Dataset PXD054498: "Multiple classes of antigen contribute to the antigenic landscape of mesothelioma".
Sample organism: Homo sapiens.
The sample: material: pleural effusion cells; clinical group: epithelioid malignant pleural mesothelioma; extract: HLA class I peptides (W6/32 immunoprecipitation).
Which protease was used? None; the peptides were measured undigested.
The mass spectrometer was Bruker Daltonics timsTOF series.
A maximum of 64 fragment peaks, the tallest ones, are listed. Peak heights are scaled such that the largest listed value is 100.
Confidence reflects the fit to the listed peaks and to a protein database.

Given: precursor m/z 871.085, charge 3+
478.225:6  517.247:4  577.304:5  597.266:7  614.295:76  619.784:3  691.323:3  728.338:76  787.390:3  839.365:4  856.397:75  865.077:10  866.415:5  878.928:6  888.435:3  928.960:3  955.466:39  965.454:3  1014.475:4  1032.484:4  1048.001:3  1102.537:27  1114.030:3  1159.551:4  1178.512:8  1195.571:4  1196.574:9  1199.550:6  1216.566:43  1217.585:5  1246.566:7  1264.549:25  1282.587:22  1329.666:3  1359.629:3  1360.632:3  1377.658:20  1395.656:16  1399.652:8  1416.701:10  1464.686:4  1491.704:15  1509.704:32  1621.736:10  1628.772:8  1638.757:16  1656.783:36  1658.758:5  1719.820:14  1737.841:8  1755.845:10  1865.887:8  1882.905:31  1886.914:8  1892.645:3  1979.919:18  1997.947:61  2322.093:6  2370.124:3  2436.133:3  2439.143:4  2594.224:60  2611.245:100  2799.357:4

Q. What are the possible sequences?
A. QIKQDSSTGSYSINFVQNPNNNR
Confidence: high, 99%

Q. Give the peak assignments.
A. 517.247: y4; 614.295: y5; 728.338: y6; 856.397: y7; 955.466: y8; 478.225: y8++; 1102.537: y9; 1216.566: y10; 1329.666: y11; 1416.701: y12; 2370.124: y21; 787.390: b7; 888.435: b8; 1032.484: b10; 1195.571: b11; 1282.587: b12; 1395.656: b13; 1509.704: b14; 1656.783: b15; 1755.845: b16; 1997.947: b18; 1048.001: b19++; 597.266: y5-NH3; 839.365: y7-NH3; 1199.550: y10-NH3; 1399.652: y12-NH3; 1014.475: b10-H2O; 1178.512: b11-NH3; 1264.549: b12-H2O; 1377.658: b13-H2O; 1491.704: b14-H2O; 1638.757: b15-H2O; 1737.841: b16-H2O; 1865.887: b17-H2O; 1979.919: b18-H2O; 1628.772: a15; 865.077: p-H2O+++; 2611.245: p; 1217.585: y10 13C